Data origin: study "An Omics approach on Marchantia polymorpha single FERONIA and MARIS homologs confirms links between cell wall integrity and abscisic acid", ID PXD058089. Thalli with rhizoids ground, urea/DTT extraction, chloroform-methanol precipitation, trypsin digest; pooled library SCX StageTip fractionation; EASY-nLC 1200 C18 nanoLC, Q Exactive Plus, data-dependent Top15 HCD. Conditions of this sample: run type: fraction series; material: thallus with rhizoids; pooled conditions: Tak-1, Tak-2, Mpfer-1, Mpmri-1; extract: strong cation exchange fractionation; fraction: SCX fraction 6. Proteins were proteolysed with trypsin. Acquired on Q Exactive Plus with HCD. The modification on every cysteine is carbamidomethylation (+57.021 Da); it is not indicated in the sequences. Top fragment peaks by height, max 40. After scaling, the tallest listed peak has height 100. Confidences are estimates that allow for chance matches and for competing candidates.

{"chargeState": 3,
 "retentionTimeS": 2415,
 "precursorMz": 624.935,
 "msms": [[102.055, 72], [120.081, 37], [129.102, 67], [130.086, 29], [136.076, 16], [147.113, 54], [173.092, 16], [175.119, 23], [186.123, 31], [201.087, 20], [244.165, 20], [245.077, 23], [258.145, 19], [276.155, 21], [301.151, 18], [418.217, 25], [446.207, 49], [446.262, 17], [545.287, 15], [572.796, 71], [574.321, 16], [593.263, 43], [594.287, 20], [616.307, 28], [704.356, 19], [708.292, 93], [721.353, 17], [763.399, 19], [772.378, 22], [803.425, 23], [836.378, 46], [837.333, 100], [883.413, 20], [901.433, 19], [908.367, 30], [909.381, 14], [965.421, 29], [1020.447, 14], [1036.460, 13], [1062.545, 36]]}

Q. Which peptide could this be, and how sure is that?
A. RDSSFDEAEDM(ox)QGIEK [very high, 99%]

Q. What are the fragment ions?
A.
102.06  imm(E)
120.08  imm(F)
129.10  y1-H2O
130.09  y1-NH3
147.11  y1
173.09  int EA-CO
201.09  int EA
245.08  int DE
258.15  y2-H2O
276.16  y2
446.21  int M(ox)QGI
446.26  y4
574.32  y5
593.26  b5
708.29  b6
721.35  y6
772.38  y7-CH4SO
836.38  y7
837.33  b7
908.37  b8
965.42  y8
1036.46  y9

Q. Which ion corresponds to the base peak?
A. The peak at m/z 837.333 is assigned to b7, which represents the first 7 residues (RDSSFDE), charge 1+.